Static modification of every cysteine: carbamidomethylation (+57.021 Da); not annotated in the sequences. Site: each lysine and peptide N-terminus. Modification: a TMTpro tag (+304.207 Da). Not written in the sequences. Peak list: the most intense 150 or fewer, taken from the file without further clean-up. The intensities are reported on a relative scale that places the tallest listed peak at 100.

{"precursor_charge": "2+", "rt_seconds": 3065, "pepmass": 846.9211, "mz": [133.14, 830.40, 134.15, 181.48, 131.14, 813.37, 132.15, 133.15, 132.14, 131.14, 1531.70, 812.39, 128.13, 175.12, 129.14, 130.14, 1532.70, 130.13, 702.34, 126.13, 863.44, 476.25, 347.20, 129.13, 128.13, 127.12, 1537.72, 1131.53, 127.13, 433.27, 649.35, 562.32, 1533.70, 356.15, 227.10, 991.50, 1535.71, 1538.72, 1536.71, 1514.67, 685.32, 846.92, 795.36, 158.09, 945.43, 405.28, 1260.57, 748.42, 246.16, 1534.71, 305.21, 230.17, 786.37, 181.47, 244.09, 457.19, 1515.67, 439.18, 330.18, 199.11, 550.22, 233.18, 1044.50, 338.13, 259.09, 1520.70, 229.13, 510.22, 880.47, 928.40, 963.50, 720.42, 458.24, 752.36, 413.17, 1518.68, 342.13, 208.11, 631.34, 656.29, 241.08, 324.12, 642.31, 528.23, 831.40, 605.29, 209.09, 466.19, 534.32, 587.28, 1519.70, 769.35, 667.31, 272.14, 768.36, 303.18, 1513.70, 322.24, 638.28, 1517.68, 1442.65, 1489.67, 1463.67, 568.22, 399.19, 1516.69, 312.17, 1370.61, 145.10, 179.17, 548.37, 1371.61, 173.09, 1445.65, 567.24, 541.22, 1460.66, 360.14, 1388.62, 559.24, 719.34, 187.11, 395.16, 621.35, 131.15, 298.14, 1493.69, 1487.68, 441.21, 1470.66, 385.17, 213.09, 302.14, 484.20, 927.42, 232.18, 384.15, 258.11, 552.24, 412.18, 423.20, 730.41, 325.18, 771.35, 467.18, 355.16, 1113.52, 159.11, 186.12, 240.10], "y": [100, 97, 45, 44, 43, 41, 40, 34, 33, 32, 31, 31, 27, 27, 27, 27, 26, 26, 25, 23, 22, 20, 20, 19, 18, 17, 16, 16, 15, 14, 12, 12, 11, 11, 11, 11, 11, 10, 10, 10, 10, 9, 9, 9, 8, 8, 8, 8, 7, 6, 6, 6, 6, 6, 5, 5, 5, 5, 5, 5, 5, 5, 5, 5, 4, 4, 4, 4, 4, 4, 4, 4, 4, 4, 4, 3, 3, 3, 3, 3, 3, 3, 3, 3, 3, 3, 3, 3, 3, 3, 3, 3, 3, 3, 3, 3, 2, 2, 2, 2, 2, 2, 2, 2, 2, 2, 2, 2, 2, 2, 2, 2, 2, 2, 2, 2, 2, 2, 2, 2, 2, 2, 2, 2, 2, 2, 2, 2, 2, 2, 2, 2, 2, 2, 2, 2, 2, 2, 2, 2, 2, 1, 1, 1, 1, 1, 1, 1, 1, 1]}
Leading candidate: QESVDQPEETAR
ID confidence: 99%
Chemical formula: C63[13C]7H114N18[15N]2O28
Monoisotopic mass: 1691.8287 Da
Explained intensity: 75%
Backbone bonds with an ion: 11 of 11
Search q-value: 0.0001
Species: Mus musculus
Observed mass: 1691.828 Da
Stretches of unproven order: none
Labelled peaks:
  175.12 y1
  246.16 y2
  347.20 y3
  476.25 y4
  605.29 y5
  702.34 y6
  830.40 y7
  945.43 y8
  1044.50 y9
  1131.53 y10
  1260.57 y11
  433.27 b1
  562.32 b2
  649.35 b3
  748.42 b4
  863.44 b5
  991.50 b6
  158.09 y1-NH3
  229.13 y2-NH3
  330.18 y3-NH3
  458.24 y4-H2O
  587.28 y5-H2O
  685.32 y6-NH3
  812.39 y7-H2O
  813.37 y7-NH3
  927.42 y8-H2O
  928.40 y8-NH3
  1113.52 y10-H2O
  631.34 b3-H2O
  730.41 b4-H2O
  405.28 a1
  534.32 a2
  621.35 a3
  720.42 a4
  963.50 a6
  846.92 p++
  145.10 internal TA-CO
  159.11 internal SV-CO
  173.09 internal TA
  187.11 internal SV
  199.11 internal PE-CO
  209.09 internal PE-H2O
  227.10 internal PE
  241.08 internal EE-H2O
  244.09 internal DQ
  259.09 internal EE
  302.14 internal SVD
  338.13 internal PEE-H2O
  342.13 internal EET-H2O
  355.16 internal QPE
  356.15 internal PEE
  360.14 internal EET
  457.19 internal PEET
  484.20 internal QPEE
  528.23 internal PEETA
  305.21 tag ion
  126.13 tag reporter
  127.12 tag reporter
  127.13 tag reporter
  128.13 tag reporter
  128.13 tag reporter
  129.13 tag reporter
  129.14 tag reporter
  130.13 tag reporter
  130.14 tag reporter
  131.14 tag reporter
  131.14 tag reporter
  131.15 tag reporter
  132.14 tag reporter
  132.15 tag reporter
  133.14 tag reporter
  133.15 tag reporter
  134.15 tag reporter
  831.40 y7 isotope

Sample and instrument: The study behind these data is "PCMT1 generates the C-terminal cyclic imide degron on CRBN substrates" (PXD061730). Species in the dataset: Homo sapiens and Mus musculus. Experimental condition: run type: fraction series; material: hippocampus; tmt channels: wild type and Crbn knockout mice (4 each); fraction: 14. The peptides come from proteins digested with trypsin. Instrument: Orbitrap Eclipse, HCD.